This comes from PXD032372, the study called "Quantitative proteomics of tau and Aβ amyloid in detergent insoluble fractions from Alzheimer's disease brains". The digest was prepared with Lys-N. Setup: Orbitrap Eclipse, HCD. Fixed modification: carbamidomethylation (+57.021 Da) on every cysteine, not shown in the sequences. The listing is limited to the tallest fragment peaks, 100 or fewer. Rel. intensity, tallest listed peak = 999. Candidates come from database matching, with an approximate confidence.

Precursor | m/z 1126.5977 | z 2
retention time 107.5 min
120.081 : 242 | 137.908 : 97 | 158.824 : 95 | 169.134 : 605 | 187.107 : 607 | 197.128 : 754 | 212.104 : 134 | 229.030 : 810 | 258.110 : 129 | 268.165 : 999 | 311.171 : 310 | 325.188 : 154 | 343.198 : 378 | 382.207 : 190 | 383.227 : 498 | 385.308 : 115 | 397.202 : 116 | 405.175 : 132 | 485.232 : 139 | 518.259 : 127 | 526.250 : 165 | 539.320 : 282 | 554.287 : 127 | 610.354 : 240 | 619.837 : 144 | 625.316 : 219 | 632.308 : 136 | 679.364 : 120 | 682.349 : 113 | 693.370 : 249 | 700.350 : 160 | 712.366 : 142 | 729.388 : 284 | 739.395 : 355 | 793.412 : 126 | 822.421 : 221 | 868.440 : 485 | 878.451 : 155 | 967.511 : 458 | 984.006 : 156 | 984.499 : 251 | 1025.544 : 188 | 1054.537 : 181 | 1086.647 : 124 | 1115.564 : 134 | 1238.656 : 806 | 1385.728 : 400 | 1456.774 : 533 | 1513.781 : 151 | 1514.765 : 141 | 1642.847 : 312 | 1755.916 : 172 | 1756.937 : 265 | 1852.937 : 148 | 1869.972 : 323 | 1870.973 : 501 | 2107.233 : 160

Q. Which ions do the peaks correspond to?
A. 187.107 y2 +AP; 383.227 y4 +PV; 343.198 b3 +KDV; 539.320 b5 +PV; 610.354 b6 +A; 739.395 b7 +E; 868.440 b8 +E; 967.511 b9 +V; 1054.537 b10 +S; 1238.656 b12 +AL; 619.837 b12^2; 1385.728 b13 +F; 693.370 b13^2; 1456.774 b14 +A; 1513.781 b15 +G; 1642.847 b16 +E; 1755.916 b17 +L; 878.451 b17^2; 1869.972 b18 +N; 984.006 b19^2 +P; 268.165 y3-H2O; 325.188 b3-H2O; 554.287 b11-H2O^2; 1852.937 b18-NH3; 169.134 VP-CO internal; 197.128 VP internal; 212.104 NP internal; 258.110 AGE internal; 311.171 NPV internal; 382.207 NPVA internal; 405.175 FAGE internal; 526.250 PVAEE internal; 625.316 PVAEEV internal; 120.081 immonium F; 1870.973 b18+i

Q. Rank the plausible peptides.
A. KDVPVAEEVSALFAGELNPVAP
Estimated confidence: 99%
Alternative assignments: none in contention

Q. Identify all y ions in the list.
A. y2 and y4.

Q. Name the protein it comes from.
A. AP-3 complex subunit delta-1 (AP3D1, O14617), residues 588 to 609.

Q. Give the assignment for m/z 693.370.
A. m/z 693.370 is labelled b13^2, which refers to the first 13 residues (KDVPVAEEVSALF), charge 2+.